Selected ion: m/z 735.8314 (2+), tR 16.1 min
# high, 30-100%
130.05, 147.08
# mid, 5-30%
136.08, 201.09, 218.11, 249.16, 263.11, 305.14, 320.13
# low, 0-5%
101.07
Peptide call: IYDQTNGGM(ox)AVSAQ, 60%
Ion assignments: 101.07 Imm-Q; 130.05 y1-NH3; 136.08 Imm-Y; 147.08 y1; 201.09 y2-NH3; 218.11 y2; 249.16 a2; 305.14 y3

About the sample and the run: enzyme=trypsin. Acquisition was done on Q Exactive.